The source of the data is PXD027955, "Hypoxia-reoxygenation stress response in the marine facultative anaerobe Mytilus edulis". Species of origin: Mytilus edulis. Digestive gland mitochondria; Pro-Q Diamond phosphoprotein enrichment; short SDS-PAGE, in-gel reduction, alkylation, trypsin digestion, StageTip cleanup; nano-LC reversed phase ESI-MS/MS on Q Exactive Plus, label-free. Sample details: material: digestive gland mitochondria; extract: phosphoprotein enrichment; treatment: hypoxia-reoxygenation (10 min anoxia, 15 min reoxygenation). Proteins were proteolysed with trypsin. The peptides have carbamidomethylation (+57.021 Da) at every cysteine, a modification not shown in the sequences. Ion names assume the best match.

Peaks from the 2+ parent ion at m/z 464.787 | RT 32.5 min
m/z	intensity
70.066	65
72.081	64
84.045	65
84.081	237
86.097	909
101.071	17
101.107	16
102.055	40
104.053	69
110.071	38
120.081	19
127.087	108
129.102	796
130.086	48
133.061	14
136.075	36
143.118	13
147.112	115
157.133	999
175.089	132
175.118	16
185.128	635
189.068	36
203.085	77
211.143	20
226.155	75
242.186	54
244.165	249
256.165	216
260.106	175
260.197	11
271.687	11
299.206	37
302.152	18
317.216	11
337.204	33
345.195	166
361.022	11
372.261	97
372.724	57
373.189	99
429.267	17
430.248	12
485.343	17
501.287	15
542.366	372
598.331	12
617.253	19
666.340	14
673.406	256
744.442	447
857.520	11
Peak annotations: 70.066 imm. P | 84.081 imm. K-NH3 | 86.097 imm. L/I | 101.107 imm. K | 104.053 imm. M | 129.102 y(1)-H2O | 130.086 y(1)-NH3 | 147.112 y(1) | 157.133 a(2) | 175.089 internal-AM-CO | 185.128 b(2) | 189.068 internal-MG | 203.085 internal-AM | 226.155 y(2)-H2O | 242.186 internal-LK | 244.165 y(2) | 256.165 b(3) | 260.106 internal-AMG | 271.687 y(5)^2+ | 299.206 internal-GLK | 302.152 internal-MGL | 337.204 y(6)^2+ | 372.261 y(3) | 372.724 y(7)^2+ | 373.189 internal-LAMG | 429.267 y(8)^2+ | 430.248 internal-MGLK | 485.343 y(4) | 542.366 y(5) | 673.406 y(6) | 744.442 y(7) | 857.520 y(8)
Putative IDs:
* ALAMGLKPK (confidence 99%)
Modified residues: none; Elemental formula: C42H77N11O10S; Monoisotopic mass: 927.5576 Da; Share of listed intensity explained: 90%; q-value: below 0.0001; Source protein: acetyl-CoA C-acyltransferase (MEDL_21777, A0A8S3RL88); Residues: 323-331; Organism: Mytilus edulis; Measured neutral mass: 927.559 Da; Order taken from the database: none